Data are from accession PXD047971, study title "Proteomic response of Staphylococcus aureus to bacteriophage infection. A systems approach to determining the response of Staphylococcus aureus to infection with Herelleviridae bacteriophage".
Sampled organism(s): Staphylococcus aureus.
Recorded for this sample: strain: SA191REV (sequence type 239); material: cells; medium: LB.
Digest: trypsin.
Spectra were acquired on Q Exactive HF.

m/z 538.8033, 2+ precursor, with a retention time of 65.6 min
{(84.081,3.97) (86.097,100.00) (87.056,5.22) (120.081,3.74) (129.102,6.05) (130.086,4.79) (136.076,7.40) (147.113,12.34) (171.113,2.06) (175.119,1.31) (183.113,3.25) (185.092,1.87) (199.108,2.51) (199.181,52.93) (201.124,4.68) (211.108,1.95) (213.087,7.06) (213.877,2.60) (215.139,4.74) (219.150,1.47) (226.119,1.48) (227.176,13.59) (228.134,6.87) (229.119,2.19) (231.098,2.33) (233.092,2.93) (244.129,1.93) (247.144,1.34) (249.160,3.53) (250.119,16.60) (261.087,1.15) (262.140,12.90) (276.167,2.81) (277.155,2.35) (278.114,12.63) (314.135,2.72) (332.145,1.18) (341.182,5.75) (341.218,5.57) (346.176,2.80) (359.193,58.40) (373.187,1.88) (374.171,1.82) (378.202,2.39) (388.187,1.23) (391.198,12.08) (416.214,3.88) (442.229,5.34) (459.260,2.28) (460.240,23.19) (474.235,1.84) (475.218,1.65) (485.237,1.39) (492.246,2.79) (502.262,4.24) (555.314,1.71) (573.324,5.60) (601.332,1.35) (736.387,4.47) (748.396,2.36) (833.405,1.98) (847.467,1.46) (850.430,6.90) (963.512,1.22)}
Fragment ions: 147.113 -> y1 +K, 262.140 -> y2 +D, 359.193 -> y3 +P, 460.240 -> y4 +T, 573.324 -> y5 +I, 736.387 -> y6 +Y, 850.430 -> y7 +N, 963.512 -> y8 +L, 227.176 -> b2 +LL, 341.218 -> b3 +N, 129.102 -> y1-H2O, 130.086 -> y1-NH3, 244.129 -> y2-H2O, 341.182 -> y3-H2O, 442.229 -> y4-H2O, 555.314 -> y5-H2O, 833.405 -> y7-NH3, 199.181 -> a2, 171.113 -> internal TP-CO, 185.092 -> internal PD-CO, 199.108 -> internal TP, 213.087 -> internal PD, 215.139 -> internal IT, 228.134 -> internal LN, 249.160 -> internal YI-CO, 250.119 -> internal NY-CO, 277.155 -> internal YI, 278.114 -> internal NY, 314.135 -> internal TPD, 378.202 -> internal YIT, 391.198 -> internal LNY, 492.246 -> internal NYIT, 84.081 -> immonium K-NH3, 86.097 -> immonium L/I, 87.056 -> immonium N, 136.076 -> immonium Y
Top candidate: LLNYITPDK (very strong, 99%)
Modifications: none
Elemental formula: C50H81N11O15
Monoisotopic mass: 1075.5914 Da
Precursor mass error: +0.6 ppm
Backbone bonds with an ion: 8 of 8
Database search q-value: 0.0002
Apparently also in the isolation window: EVVFVPETR [z=2] - 175.119 -> y1, 229.119 -> b2, 276.167 -> y2, 502.262 -> y4, 601.332 -> y5, 748.396 -> y6, 847.467 -> y7